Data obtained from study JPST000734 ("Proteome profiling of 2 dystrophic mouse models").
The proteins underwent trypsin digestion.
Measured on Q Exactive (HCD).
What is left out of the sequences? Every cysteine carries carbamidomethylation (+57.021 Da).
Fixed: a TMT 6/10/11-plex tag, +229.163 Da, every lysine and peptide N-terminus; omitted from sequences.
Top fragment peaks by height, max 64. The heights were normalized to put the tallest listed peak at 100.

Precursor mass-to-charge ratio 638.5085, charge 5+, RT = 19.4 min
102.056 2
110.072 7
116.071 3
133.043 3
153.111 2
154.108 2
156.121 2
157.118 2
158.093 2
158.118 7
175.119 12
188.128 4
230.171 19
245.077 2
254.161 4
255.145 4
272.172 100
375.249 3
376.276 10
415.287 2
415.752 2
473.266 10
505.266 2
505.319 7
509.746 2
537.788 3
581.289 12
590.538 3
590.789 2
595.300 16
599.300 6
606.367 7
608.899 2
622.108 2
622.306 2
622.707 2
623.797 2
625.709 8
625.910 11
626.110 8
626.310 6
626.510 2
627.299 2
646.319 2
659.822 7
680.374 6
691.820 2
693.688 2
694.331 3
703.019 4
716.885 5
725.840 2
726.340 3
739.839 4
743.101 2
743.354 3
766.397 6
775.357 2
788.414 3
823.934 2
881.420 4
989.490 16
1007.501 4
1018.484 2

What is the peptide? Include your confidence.
M(ox)CKDEDECAE(me)GKHDCTEK [fairly high, 90%]

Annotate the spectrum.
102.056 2 imm(E)
110.072 7 imm(H)
116.071 3 ?
133.043 3 imm(C(cam))
153.111 2 ?
154.108 2 ?
156.121 2 ?
157.118 2 ?
158.093 2 ?
158.118 7 ?
175.119 12 ?
188.128 4 ?
230.171 19 intact tag
245.077 2 ?
254.161 4 ?
255.145 4 ?
272.172 100 ?
375.249 3 ?
376.276 10 y1
415.287 2 ?
415.752 2 ?
473.266 10 ?
505.266 2 b4++
505.319 7 y2
509.746 2 y6++
537.788 3 ?
581.289 12 ?
590.538 3 ?
590.789 2 ?
595.300 16 ?
599.300 6 ?
606.367 7 y3
608.899 2 ?
622.108 2 ?
622.306 2 ?
622.707 2 ?
623.797 2 ?
625.709 8 p-CH4SO^5
625.910 11 p-CH4SO^5 iso1
626.110 8 p-CH4SO^5 iso2
626.310 6 p-CH4SO^5 iso3
626.510 2 ?
627.299 2 b6++
646.319 2 ?
659.822 7 ?
680.374 6 ?
691.820 2 b7++
693.688 2 ?
694.331 3 ?
703.019 4 ?
716.885 5 y8++
725.840 2 ?
726.340 3 ?
739.839 4 ?
743.101 2 ?
743.354 3 ?
766.397 6 y4
775.357 2 ?
788.414 3 y9++
823.934 2 y10++
881.420 4 y5
989.490 16 ?
1007.501 4 ?
1018.484 2 y6

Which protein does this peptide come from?
Fibrillin-1 (Fbn1, Q61554), residues 2246 to 2263.

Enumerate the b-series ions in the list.
b4, b6 and b7.